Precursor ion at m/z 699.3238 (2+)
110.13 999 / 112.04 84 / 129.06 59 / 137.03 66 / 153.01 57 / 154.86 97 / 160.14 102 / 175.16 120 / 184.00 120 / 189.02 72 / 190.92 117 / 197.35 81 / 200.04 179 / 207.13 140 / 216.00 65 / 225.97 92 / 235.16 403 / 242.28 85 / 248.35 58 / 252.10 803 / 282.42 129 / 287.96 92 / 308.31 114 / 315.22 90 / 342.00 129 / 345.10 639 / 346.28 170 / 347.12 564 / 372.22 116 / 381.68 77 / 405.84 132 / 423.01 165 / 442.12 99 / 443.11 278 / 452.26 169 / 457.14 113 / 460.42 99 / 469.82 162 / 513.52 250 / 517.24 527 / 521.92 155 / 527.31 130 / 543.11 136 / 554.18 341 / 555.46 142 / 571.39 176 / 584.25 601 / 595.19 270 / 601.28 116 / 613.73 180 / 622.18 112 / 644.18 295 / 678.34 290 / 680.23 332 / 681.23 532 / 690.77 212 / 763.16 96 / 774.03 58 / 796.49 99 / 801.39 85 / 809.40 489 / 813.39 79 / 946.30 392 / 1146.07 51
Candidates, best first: {"HNISHMSMDVAR": "very strong"}
Modified residues: none; Elemental formula: C56H92N20O18S2; Calculated mass: 1396.6340 Da; Cleavages seen: 8 of 11; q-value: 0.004; Precursor neutral mass: 1396.633 Da
Assigned peaks:
252.10  b2
345.10  y3
347.12  b3-H2O
517.24  y9 2+
809.40  y7
235.16  b2-NH3
946.30  y8
678.34  y6
452.26  b4
469.82  b8 2+
527.31  b9 2+
175.16  y1

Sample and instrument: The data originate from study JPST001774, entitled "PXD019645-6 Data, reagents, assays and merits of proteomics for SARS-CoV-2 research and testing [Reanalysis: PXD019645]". Proteins were cut into peptides with trypsin. Recorded on Orbitrap Fusion Lumos. Fragment tolerance: 0.5 m/z.